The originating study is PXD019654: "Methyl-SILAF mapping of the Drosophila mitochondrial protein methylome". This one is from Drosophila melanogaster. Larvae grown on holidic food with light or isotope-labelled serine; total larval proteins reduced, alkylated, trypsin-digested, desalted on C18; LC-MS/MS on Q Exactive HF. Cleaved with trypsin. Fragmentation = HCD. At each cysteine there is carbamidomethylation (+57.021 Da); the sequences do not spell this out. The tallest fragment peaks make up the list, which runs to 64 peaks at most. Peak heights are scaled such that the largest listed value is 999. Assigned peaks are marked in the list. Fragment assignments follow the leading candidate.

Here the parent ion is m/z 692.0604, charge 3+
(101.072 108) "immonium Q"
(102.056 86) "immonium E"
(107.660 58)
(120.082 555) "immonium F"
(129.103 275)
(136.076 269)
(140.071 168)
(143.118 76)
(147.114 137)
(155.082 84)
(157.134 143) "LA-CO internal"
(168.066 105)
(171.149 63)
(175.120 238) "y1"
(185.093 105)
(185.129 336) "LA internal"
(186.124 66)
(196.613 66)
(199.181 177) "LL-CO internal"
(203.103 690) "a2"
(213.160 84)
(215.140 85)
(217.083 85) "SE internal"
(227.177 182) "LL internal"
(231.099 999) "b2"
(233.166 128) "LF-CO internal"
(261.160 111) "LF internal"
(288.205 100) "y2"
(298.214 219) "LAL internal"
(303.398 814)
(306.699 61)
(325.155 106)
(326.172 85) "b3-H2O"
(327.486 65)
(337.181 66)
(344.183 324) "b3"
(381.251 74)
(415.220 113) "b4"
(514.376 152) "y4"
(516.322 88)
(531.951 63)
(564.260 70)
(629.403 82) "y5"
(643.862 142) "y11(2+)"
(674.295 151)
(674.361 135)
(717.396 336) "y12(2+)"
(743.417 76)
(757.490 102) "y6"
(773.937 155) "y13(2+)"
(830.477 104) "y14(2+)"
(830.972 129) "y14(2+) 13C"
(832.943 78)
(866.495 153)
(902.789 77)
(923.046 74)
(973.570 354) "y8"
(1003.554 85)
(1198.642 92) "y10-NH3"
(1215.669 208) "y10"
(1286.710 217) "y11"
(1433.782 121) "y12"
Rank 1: TELALLFANQSEKDILLR
ID confidence: 99%
Cleavages seen: 13 of 17
Observed mass: 2073.159 Da
Stretches of unproven order: T1-E2, N9-Q10, S11-E12